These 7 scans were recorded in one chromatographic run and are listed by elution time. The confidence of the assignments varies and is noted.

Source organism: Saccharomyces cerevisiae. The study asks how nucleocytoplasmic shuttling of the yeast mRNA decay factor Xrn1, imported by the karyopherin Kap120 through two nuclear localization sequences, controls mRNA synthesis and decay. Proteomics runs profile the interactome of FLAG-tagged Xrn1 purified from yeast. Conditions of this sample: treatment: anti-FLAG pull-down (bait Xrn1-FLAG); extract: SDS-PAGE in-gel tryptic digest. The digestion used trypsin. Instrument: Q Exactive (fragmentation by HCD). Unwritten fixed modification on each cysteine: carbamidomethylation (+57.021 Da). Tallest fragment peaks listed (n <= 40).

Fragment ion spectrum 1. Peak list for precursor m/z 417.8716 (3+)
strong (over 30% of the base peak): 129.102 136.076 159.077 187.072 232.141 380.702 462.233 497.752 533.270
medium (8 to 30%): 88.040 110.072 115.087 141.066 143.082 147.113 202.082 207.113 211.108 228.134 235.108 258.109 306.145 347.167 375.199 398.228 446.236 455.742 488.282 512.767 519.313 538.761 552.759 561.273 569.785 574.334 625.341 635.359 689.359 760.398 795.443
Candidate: unknown

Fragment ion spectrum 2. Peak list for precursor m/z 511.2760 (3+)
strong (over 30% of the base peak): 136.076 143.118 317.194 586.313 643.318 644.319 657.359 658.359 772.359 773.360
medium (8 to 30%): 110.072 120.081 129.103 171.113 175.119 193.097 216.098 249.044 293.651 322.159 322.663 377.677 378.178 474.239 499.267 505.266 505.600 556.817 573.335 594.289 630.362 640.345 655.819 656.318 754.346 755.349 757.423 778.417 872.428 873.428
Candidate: no reliable match

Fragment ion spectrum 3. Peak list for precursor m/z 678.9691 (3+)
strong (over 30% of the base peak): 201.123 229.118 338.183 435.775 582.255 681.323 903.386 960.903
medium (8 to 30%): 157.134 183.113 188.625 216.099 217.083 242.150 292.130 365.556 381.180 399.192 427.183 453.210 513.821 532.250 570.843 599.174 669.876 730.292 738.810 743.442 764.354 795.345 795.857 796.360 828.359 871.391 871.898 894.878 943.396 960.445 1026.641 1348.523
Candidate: no peptide assigned

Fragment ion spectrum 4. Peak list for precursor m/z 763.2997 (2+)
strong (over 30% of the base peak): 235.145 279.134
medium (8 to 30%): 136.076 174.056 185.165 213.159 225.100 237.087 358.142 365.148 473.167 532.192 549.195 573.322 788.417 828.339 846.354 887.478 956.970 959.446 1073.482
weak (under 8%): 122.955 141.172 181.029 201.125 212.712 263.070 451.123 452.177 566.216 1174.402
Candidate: none found

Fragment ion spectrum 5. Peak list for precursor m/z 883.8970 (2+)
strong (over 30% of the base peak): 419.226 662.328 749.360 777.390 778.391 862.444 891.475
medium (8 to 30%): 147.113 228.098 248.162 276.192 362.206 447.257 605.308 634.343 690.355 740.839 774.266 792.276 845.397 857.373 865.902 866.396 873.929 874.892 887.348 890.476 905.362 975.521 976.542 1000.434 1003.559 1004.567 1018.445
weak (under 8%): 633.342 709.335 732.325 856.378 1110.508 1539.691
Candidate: no reliable match

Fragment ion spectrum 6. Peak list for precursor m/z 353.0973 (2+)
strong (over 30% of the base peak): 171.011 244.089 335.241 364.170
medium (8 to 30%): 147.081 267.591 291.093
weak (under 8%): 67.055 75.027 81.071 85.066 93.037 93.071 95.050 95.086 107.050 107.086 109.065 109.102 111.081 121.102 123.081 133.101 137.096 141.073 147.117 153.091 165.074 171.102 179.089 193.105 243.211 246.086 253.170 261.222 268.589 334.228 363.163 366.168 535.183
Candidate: not identified

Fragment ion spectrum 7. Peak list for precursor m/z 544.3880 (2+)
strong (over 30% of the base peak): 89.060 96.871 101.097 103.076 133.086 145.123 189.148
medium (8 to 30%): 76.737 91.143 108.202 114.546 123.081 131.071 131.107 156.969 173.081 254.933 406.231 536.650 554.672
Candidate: unassigned